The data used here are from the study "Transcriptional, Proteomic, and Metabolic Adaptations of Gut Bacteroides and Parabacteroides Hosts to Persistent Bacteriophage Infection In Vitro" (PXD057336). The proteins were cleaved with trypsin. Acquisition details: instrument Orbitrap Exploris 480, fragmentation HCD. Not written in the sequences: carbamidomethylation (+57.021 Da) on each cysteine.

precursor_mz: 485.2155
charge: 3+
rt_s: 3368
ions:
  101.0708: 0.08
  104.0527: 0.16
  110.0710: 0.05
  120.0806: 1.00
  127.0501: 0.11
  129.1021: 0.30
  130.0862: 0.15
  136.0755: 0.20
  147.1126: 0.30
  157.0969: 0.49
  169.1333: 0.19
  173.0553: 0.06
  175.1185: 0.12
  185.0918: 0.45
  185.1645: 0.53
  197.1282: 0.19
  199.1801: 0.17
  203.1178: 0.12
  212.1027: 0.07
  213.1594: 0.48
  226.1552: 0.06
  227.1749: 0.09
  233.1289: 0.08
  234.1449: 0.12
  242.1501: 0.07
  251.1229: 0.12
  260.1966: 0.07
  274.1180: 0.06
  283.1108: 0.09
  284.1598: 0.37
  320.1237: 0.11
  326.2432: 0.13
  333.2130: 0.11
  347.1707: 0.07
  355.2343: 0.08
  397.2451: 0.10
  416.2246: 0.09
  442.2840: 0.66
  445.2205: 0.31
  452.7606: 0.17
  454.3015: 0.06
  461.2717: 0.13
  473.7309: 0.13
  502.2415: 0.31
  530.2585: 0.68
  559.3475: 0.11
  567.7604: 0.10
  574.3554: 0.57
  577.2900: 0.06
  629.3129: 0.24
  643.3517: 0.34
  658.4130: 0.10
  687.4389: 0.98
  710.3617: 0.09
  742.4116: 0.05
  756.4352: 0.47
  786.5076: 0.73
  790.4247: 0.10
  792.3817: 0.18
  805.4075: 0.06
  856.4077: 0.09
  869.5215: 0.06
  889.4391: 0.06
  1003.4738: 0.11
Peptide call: GDFMGGPYVSHMR, high
Theoretical neutral mass: 1452.6278 Da
Cleavages seen: 8 of 12
Neutral mass: 1452.625 Da
Marked peaks: y1 at 175.1185; y5 at 629.3129; y6 at 792.3817; y7 at 889.4391; y7++ at 445.2205; y8++ at 473.7309; y9 at 1003.4738; y9++ at 502.2415; y10++ at 567.7604; b2 at 173.0553; b3 at 320.1237; internal GGP at 212.1027; M immonium at 104.0527; H immonium at 110.0710; F immonium at 120.0806; Y immonium at 136.0755
Further peaks fit a co-eluting peptide: SPVILQVSK [z=2] - y1 at 147.1126; b2 at 185.0918; y2 at 234.1449; b3 at 284.1598; y3 at 333.2130; b4 at 397.2451; y4 at 461.2717; y5 at 574.3554; y6 at 687.4389; y7 at 786.5076